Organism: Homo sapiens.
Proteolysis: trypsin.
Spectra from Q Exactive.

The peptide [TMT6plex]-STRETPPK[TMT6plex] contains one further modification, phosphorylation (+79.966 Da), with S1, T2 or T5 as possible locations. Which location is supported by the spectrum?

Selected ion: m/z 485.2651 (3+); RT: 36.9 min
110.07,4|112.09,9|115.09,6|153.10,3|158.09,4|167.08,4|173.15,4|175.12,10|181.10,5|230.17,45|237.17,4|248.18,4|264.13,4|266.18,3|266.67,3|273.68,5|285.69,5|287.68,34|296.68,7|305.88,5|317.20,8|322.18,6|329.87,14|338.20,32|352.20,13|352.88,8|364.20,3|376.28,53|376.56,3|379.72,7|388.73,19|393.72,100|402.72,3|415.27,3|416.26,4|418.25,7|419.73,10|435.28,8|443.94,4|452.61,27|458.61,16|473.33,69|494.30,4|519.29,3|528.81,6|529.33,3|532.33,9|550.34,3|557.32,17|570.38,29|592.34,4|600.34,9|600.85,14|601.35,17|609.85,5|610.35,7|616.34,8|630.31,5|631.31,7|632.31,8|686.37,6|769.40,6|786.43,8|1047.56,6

Judged by b(3)^2 at 287.68, b(4)^2 at 352.20 and b(2) at 418.25, the fit is to T5 and not to T2. Evidence: b(3)^2 at 287.68, b(1) at 317.20 and b(4)^2 at 352.20. Fits T5. Does not fit S1. So it is T5: [TMT6plex]-STRET[Phospho]PPK[TMT6plex].

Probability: 0.99
Peak labels: 112.09 Imm-R-NH3, 230.17 whole tag, 237.17 y(2)^2, 285.69 y(3)^2, 287.68 b(3)^2, 317.20 b(1), 352.20 b(4)^2, 376.28 y(1), 393.72 b(5)-H3PO4^2, 418.25 b(2), 452.61 prec-H3PO4^3, 473.33 y(2), 557.32 b(3)-NH3, 570.38 y(3), 686.37 b(4)-NH3, 786.43 b(5)-H3PO4